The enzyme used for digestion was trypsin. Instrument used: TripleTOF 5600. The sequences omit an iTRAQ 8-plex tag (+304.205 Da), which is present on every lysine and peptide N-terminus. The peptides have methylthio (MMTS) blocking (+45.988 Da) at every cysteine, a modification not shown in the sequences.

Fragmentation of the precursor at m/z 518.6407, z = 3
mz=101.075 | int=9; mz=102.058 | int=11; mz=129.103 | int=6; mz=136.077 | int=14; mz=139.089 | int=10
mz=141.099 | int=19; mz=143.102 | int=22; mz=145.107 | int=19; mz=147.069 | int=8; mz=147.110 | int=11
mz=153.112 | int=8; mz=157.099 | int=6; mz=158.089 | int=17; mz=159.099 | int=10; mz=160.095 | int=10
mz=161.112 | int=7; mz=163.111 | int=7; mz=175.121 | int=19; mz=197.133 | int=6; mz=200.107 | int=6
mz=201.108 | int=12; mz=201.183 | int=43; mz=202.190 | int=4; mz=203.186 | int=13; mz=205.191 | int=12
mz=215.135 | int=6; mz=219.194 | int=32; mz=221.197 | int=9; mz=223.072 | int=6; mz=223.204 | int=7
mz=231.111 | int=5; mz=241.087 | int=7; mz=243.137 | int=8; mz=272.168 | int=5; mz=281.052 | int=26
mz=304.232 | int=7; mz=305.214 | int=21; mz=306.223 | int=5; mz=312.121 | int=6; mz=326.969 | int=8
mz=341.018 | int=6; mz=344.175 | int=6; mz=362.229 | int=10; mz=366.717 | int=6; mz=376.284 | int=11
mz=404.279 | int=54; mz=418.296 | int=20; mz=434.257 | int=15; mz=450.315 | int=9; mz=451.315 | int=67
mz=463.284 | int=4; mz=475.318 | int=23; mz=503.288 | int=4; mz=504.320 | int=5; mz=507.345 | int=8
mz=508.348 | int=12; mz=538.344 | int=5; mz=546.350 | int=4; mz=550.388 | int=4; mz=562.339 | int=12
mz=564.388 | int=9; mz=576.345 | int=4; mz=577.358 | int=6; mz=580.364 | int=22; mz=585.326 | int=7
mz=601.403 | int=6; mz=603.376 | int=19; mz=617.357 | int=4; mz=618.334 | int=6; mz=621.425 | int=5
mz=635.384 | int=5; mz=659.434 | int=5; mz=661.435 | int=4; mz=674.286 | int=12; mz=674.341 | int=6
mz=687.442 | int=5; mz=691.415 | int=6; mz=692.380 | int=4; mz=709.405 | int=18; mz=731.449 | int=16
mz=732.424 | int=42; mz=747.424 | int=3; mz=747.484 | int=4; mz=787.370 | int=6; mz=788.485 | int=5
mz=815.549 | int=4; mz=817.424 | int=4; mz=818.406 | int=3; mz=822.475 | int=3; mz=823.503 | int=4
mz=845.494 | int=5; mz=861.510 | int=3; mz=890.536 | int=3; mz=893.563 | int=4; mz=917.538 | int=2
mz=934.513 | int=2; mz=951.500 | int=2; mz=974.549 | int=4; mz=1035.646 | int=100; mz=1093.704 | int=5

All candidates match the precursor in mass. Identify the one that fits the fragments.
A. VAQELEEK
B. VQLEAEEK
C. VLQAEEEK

Choose A, VAQELEEK.

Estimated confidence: secure
Ion assignments: 451.315: y1 +K | 580.364: y2 +E | 709.405: y3 +E | 822.475: y4 +L | 404.279: b1 +V | 475.318: b2 +A | 603.376: b3 +Q | 732.424: b4 +E | 845.494: b5 +L | 974.549: b6 +E | 562.339: y2-H2O | 692.380: y3-NH3 | 934.513: y5-NH3 | 376.284: a1 | 305.214: whole tag